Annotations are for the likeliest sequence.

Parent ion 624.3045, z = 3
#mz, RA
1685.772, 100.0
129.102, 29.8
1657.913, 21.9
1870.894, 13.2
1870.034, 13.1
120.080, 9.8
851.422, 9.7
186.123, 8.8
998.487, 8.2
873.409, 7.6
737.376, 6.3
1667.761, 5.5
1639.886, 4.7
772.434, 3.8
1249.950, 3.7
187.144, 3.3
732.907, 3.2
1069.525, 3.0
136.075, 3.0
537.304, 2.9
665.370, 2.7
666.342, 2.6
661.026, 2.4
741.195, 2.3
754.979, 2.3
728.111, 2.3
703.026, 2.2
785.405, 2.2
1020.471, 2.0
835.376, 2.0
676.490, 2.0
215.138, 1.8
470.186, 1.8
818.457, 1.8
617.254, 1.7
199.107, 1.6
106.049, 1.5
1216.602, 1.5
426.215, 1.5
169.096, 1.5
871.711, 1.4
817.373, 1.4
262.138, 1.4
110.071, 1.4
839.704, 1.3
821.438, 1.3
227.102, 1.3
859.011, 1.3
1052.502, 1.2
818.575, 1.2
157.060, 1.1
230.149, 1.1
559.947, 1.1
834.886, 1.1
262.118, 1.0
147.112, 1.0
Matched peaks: 147.112 = y1 | 262.138 = y2 | 537.304 = y4 | 666.342 = y5 | 737.376 = y6 | 851.422 = y7 | 426.215 = y7²⁺ | 998.487 = y8 | 1069.525 = y9 | 1216.602 = y10 | 1685.772 = y14 | 186.123 = b2 | 873.409 = b8 | 1020.471 = b9 | 129.102 = y1-H2O | 1052.502 = y9-NH3 | 1667.761 = y14-H2O | 834.886 = y14-NH3²⁺ | 169.096 = b2-NH3 | 1870.894 = precursor | 199.107 = internal PE-CO | 227.102 = internal PE | 262.118 = internal FN | 470.186 = internal PENE | 617.254 = internal PENEF | 120.080 = imm F
Putative peptide: GKPENEFAFNAEFKDK (near certain)
PTMs: none
Error: +1.0 ppm
Intensity explained: 70%
Backbone bonds with an ion: 10 of 15
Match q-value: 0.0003
Protein: Inorganic pyrophosphatase (PPA1, P37980)
Residues: 198-213
Species: Bos taurus
Residues whose order the peaks leave open: G1-K2, P3-E6, F13-K14

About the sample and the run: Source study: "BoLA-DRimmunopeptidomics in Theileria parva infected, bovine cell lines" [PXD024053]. The sample was prepared from Bos taurus. No protease was added before measurement.